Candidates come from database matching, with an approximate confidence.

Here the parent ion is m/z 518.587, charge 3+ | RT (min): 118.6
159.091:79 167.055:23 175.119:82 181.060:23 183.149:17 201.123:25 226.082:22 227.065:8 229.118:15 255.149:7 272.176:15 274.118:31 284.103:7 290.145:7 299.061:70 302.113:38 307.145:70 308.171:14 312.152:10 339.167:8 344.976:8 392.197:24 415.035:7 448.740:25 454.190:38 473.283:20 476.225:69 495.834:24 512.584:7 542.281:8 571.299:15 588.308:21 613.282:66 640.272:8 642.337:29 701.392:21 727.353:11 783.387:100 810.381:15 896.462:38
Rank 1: QDLDWLGLHWDR (99%)
Elemental formula: C71H100N20O20
Share of listed intensity explained: 67%
Protein match: Glutamate--tRNA ligase 1 (gltX1, Q5LWB2)
Neutral mass: 1552.739 Da
Residues whose order the peaks leave open: Q1-W5, G7-L8
Identified fragments:
159.091 79 immonium W
167.055 23 ?
175.119 82 y1
181.060 23 ?
183.149 17 ?
201.123 25 DL-28 internal
226.082 22 b2-18
227.065 8 b2-17
229.118 15 DL internal
255.149 7 ?
272.176 15 ?
274.118 31 DW-28 internal
284.103 7 ?
290.145 7 y2
299.061 70 ?
302.113 38 DW internal
307.145 70 y4^2
308.171 14 GLH internal
312.152 10 ?
339.167 8 b3-18
344.976 8 ?
392.197 24 y6^2
415.035 7 ?
448.740 25 y7^2
454.190 38 b4-18
473.283 20 ?
476.225 69 y3
495.834 24 ?
512.584 7 precursor-18^3
542.281 8 ?
571.299 15 ?
588.308 21 ?
613.282 66 y4
640.272 8 b5-18
642.337 29 ?
701.392 21 ?
727.353 11 ?
783.387 100 y6
810.381 15 b7-18
896.462 38 ?

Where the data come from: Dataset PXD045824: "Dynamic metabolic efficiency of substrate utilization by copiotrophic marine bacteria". The study covers Alteromonas macleodii and Ruegeria pomeroyi DSS-3. Experimental condition: strain: DSS-3; material: cells; medium: acetate. Proteolysis: trypsin. Spectrometer: Orbitrap Fusion.